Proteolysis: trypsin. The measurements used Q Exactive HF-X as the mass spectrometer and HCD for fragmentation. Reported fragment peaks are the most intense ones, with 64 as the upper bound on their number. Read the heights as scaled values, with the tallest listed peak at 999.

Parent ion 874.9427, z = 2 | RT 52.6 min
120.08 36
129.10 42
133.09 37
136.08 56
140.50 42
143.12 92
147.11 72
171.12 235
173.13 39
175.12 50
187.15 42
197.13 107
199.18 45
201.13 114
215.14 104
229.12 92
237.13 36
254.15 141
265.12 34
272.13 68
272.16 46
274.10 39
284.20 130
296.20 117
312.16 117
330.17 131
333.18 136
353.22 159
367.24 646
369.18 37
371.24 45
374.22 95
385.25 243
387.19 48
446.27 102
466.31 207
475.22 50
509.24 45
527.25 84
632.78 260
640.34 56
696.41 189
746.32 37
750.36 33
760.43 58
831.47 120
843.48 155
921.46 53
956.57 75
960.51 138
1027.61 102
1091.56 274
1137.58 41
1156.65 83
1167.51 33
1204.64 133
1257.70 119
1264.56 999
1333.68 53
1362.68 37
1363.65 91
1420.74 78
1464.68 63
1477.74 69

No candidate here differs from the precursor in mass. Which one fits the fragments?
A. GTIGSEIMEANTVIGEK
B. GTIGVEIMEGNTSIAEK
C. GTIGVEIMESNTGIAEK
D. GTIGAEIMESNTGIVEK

Answer: A

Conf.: probable, 90%
Explained peaks:
- y1-H2O, 129.10
- y1, 147.11
- b3-H2O, 254.15
- b3, 272.16
- SEI-H2O internal, 312.16
- SEI internal, 330.17
- y3, 333.18
- TVIG internal, 371.24
- IGSE internal, 387.19
- y4, 446.27
- b6-H2O, 527.25
- b7-H2O, 640.34
- y7, 760.43
- y8, 831.47
- y9, 960.51
- y10, 1091.56
- y11, 1204.64
- y12, 1333.68
- y14, 1477.74